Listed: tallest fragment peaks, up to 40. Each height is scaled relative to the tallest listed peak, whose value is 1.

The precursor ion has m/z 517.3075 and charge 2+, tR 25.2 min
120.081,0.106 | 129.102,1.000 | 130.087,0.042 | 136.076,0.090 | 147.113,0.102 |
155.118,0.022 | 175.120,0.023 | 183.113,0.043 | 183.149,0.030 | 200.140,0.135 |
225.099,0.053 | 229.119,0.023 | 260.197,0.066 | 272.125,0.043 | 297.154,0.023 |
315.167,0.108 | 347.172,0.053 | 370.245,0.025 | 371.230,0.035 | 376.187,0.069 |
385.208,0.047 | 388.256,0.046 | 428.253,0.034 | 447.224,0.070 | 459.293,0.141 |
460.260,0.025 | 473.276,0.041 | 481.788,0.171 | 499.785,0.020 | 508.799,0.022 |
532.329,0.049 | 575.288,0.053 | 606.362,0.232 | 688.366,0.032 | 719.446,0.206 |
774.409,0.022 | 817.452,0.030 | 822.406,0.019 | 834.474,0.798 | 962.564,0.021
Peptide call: AKDLFAQLK (99%)
Modified residues: none
Formula: C48H80N12O13
Calculated monoisotopic mass: 1032.5968 Da
Mass error: +3.5 ppm
Matched intensity: 87%
Cleavages seen: 8 of 8
From protein: DUF2723 domain-containing protein (Celly_1849, F0RCH5)
Protein positions: 1004-1012
Order taken from the database: none
Fragment matches: 147.113 [y1], 260.197 [y2], 388.256 [y3], 459.293 [y4], 606.362 [y5], 719.446 [y6], 834.474 [y7], 962.564 [y8], 481.788 [y8(2+)], 200.140 [b2], 315.167 [b3], 428.253 [b4], 774.409 [b7], 129.102 [y1-H2O], 130.087 [y1-NH3], 370.245 [y3-H2O], 371.230 [y3-NH3], 817.452 [y7-NH3], 473.276 [y8-NH3(2+)], 183.113 [b2-NH3], 297.154 [b3-H2O], 229.119 [internal DL], 347.172 [internal FAQ], 376.187 [internal DLF], 447.224 [internal DLFA], 120.081 [imm(F)]

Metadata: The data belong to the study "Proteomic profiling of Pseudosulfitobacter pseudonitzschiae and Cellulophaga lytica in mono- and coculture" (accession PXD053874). The study covers Cellulophaga lytica and Pseudosulfitobacter pseudonitzschiae. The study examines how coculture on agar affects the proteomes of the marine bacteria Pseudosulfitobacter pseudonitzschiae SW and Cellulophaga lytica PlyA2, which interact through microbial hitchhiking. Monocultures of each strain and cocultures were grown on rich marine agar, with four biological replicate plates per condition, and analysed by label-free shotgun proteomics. Sample details: material: cells from agar colonies; medium: RMAR agar (1.2% agar). Protein cleavage by trypsin. Note that the data were acquired on Orbitrap Exploris 480 with HCD fragmentation.